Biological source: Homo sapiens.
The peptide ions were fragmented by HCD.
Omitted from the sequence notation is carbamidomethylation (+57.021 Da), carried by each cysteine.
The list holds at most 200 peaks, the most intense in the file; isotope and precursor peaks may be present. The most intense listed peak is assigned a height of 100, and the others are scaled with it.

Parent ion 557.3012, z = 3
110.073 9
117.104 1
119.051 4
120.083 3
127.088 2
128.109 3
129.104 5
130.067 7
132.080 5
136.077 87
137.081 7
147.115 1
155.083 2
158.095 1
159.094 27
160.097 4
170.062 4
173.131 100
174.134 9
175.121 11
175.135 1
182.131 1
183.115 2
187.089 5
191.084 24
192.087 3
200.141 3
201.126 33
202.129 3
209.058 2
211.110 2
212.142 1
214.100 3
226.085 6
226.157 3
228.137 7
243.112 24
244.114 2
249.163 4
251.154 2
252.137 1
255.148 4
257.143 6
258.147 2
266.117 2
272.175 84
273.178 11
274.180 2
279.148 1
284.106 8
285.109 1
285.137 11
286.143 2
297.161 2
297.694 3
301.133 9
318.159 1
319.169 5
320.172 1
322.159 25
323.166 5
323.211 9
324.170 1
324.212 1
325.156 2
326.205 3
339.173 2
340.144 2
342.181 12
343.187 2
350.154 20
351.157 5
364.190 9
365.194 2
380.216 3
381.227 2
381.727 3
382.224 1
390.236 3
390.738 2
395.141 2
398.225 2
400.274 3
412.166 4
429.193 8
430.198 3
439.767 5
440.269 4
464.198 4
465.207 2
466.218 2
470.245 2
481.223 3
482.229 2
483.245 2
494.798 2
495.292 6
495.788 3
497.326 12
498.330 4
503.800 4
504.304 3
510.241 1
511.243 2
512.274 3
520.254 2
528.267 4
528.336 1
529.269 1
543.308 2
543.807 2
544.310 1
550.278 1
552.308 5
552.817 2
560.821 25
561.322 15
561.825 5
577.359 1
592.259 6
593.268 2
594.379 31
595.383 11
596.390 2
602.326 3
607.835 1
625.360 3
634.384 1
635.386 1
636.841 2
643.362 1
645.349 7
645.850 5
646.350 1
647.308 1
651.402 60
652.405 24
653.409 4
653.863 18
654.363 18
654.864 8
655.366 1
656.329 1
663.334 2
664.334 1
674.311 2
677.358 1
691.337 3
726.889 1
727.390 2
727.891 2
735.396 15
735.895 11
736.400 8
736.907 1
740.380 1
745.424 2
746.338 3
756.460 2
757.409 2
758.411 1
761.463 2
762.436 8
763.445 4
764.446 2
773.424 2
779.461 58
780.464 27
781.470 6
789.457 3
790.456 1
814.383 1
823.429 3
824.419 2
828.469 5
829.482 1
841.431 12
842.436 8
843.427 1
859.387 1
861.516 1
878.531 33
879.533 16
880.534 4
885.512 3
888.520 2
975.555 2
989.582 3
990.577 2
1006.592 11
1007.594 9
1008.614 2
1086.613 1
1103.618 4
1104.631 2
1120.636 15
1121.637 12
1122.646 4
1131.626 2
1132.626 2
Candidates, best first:
- SLYWNQVQGPPKPR | high, 99%
Monoisotopic mass: 1668.8736 Da
Backbone bonds with an ion: 12 of 13
Precursor neutral mass: 1668.882 Da
Residues the ladder does not order: S1-L2
Peak annotations: 173.13 a2; 136.08 imm. Y; 272.18 y2; 651.40 y6; 779.46 y7; 878.53 y8; 201.13 b2; 594.38 y5; 159.09 imm. W; 780.46 y7+i; 560.82 y10²⁺; 322.16 internal YW-CO; 652.41 y6+i; 243.11 internal NQ; 350.15 internal YW; 654.36 y11²⁺+i; 653.86 y11²⁺; 879.53 y8+i; 1120.64 y10; 561.32 y10²⁺+i; 735.40 y12²⁺; 342.18 internal NQV; 497.33 y4; 1121.64 y10+i; 175.12 y1; 735.90 y12²⁺+i; 1006.59 y9; 595.38 y5+i; 273.18 y2+i; 174.13 a2+i; 364.19 b3; 301.13 internal WN; 323.21 internal PPK; 1007.59 y9+i; 654.86 y11²⁺+2i; 429.19 internal WNQ; 762.44 y7-NH3; 736.40 y12²⁺+2i; 137.08 imm. Y+i; 228.14 internal QV; 645.35 y11-NH3²⁺; 781.47 y7+2i; 592.26 internal YWNQ; 323.17 internal YW-CO+i; 561.83 y10²⁺+2i; 645.85 y11-NH3²⁺+i; 552.31 y10-NH3²⁺; 439.77 y8²⁺; 351.16 internal YW+i; 464.20 internal YWN; 503.80 y9²⁺; 880.53 y8+2i; 160.10 imm. W+i; 498.33 y4+i; 528.27 internal WNQV; 653.41 y6+2i; 440.27 y8²⁺+i; 763.45 y7-NH3+i; 1122.65 y10+2i; 255.15 y2-NH3; 249.16 y4²⁺; 1103.62 y10-NH3; 202.13 b2+i; 297.69 y5²⁺; 226.16 internal PK; 430.20 internal WNQ+i; 200.14 internal QV-CO; 390.24 y7²⁺; 326.21 y6²⁺; 400.27 y3; 504.30 y9²⁺+i; 244.11 internal NQ+i; 365.19 b3+i; 1104.63 y10-NH3+i; 343.19 internal NQV+i; 127.09 internal GP-CO; 470.25 internal NQVQ; 155.08 internal GP; 596.39 y5+2i; 183.12 b2-H2O; 390.74 y7²⁺+i; 764.45 y7-NH3+2i; 274.18 y2+2i; 655.37 y11²⁺+3i; 324.21 internal PPK+i; 529.27 internal WNQV+i; 158.10 y1-NH3; 550.28 b4; 646.35 y11-NH3²⁺+2i; 252.14 internal GPP; 324.17 internal YW-CO+2i; 736.91 y12²⁺+3i; 577.36 y5-NH3